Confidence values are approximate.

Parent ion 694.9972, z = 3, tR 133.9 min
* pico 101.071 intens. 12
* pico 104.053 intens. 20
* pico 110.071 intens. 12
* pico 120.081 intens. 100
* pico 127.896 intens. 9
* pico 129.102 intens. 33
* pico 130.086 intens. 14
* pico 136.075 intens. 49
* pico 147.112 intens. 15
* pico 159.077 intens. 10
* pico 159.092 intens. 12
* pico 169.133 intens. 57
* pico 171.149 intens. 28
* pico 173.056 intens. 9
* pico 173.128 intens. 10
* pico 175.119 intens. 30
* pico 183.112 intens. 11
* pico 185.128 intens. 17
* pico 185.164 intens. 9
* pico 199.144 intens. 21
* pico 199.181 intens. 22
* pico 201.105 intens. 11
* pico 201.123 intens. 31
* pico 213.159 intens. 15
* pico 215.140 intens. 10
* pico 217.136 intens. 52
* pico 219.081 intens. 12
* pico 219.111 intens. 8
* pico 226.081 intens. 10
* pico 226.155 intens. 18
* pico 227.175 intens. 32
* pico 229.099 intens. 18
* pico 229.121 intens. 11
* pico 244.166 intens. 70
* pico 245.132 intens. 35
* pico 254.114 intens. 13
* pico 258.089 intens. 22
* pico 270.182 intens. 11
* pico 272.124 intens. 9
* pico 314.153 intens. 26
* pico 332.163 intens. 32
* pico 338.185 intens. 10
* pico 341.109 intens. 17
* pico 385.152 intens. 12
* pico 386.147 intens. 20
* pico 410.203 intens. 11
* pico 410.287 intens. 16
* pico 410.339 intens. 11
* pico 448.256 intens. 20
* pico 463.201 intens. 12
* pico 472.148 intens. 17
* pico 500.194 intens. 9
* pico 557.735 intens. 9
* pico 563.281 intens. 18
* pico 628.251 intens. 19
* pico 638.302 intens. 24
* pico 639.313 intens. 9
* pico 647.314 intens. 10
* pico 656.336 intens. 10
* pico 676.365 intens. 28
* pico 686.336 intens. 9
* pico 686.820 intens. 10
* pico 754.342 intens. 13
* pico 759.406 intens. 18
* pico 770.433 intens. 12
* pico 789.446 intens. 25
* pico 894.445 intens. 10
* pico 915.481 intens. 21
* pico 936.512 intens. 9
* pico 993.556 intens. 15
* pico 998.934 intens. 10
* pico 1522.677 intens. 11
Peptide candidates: {"LMSMPC[+57.0215]QNQGFILDGFPK": "near certain"}
Mass error: -1.9 ppm
Share of listed intensity explained: 42%
Bond coverage: 10 of 17
Protein match: Adenylate kinase 7 (DPMN_102032, A0A9D4LKD8)
Observed mass: 2081.970 Da
Residues whose order the peaks leave open: L1-M2, P5-G10, G15-F16
Explained peaks: {"101.071": "immonium Q", "104.053": "immonium M", "120.081": "immonium F", "129.102": "y1-H2O", "130.086": "y1-NH3", "147.112": "y1", "217.136": "a2", "226.155": "y2-H2O", "244.166": "y2", "245.132": "b2", "314.153": "b3-H2O", "332.163": "b3", "386.147": "internal-PC[+57.0215]Q", "448.256": "y4", "463.201": "b4", "500.194": "internal-PC[+57.0215]QN", "563.281": "y5", "628.251": "internal-PC[+57.0215]QNQ", "676.365": "y6", "789.446": "y7", "936.512": "y8"}

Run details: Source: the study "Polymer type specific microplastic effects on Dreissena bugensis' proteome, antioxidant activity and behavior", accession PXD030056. Source organism: Dreissena rostriformis bugensis. Sample conditions: material: digestive gland. Cleavage enzyme: trypsin. Spectra were acquired on Q Exactive HF-X.